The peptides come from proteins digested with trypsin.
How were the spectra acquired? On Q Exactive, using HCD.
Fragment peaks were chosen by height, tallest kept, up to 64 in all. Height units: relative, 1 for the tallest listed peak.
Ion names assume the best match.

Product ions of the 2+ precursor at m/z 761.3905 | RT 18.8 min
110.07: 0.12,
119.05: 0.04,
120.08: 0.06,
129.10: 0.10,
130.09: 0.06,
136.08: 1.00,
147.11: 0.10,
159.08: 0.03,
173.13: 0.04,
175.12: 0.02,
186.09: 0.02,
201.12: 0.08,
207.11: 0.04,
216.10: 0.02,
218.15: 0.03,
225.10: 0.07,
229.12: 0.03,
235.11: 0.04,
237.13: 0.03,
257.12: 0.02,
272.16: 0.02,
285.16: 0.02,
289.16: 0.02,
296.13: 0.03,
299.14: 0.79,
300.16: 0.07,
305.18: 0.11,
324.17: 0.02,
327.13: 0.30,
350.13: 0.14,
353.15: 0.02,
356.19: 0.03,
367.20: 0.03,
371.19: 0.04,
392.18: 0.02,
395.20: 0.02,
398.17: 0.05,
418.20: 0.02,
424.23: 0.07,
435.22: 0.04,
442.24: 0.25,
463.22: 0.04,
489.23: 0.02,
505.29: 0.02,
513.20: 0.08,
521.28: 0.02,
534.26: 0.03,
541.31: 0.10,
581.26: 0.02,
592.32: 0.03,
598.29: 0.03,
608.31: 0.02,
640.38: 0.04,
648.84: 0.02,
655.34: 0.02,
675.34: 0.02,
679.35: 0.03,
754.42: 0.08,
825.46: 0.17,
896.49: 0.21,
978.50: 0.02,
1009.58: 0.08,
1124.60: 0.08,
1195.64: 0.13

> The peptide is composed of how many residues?
14 residues.

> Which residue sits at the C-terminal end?
Lysine, symbol K.

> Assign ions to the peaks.
147.11 → y1
218.15 → y2
305.18 → y3
442.24 → y4
541.31 → y5
640.38 → y6
754.42 → y7
825.46 → y8
896.49 → y9
1009.58 → y10
505.29 → y10++
1124.60 → y11
1195.64 → y12
327.13 → b2
398.17 → b3
513.20 → b4
129.10 → y1-H2O
130.09 → y1-NH3
201.12 → y2-NH3
424.23 → y4-H2O
299.14 → a2
159.08 → SA internal
186.09 → AN internal
207.11 → YA-CO internal
225.10 → HS internal
229.12 → DL internal
235.11 → YA internal
237.13 → VH internal
257.12 → AAN internal
285.16 → ANV internal
296.13 → HSA internal
300.16 → ADL internal
324.17 → VHS internal
350.13 → YAD internal
356.19 → AANV internal
371.19 → ADLA internal
463.22 → YADL internal
110.07 → imm. H
136.08 → imm. Y

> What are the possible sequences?
YYADLAANVVHSAK - 99%

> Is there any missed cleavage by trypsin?
Zero missed sites.

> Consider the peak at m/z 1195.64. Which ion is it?
It is y12 at m/z 1195.64: the last 12 residues (ADLAANVVHSAK), charge 1+.

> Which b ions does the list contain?
b2, b3 and b4.

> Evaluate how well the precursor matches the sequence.
The calculated m/z is 761.3884, so the error is +2.7 ppm.